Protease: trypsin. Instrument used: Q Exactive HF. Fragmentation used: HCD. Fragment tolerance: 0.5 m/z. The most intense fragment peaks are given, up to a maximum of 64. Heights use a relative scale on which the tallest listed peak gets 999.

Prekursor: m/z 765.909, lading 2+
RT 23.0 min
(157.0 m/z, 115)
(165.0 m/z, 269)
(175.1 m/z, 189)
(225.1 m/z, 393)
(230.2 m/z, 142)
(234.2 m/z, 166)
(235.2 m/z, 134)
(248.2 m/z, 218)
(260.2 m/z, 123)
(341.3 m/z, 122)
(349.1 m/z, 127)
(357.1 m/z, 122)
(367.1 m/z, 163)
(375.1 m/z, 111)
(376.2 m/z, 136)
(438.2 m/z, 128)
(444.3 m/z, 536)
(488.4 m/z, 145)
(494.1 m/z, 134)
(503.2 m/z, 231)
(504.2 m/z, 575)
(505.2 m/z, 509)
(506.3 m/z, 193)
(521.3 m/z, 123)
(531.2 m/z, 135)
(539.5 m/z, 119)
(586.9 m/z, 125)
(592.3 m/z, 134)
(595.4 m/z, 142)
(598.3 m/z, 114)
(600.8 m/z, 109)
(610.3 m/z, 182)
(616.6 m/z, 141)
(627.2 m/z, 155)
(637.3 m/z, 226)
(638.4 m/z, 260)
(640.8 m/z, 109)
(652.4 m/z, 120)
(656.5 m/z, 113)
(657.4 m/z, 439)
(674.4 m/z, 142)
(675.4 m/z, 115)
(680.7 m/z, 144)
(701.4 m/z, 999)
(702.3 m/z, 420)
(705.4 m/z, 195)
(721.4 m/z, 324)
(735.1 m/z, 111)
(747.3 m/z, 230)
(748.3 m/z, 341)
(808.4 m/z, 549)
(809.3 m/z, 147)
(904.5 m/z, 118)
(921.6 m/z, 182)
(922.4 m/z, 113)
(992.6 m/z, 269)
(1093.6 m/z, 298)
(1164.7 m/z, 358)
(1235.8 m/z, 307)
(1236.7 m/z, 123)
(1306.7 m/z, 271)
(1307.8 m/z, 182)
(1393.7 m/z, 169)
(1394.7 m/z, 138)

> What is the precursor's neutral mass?
It comes to 1529.803 Da, via (m/z − 1.00728) × 2.

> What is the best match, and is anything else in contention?
HSAAATALPLSHGAAR (0.99)

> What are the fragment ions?
175.1 y1+ | 225.1 b2+ | 349.1 b4-H2O+ | 367.1 b4+ | 438.2 b5+ | 521.3 b6-H2O+ | 592.3 b7-H2O+ | 598.3 y6+ | 610.3 b7+ | 705.4 b8-H2O+ | 808.4 y8+ | 809.3 y8+ isotope | 904.5 y9-NH3+ | 921.6 y9+ | 922.4 y9+ isotope | 992.6 y10+ | 1093.6 y11+ | 1164.7 y12+ | 1235.8 y13+ | 1236.7 y13+ isotope | 1306.7 y14+ | 1307.8 y14+ isotope | 1393.7 y15+ | 1394.7 y15+ isotope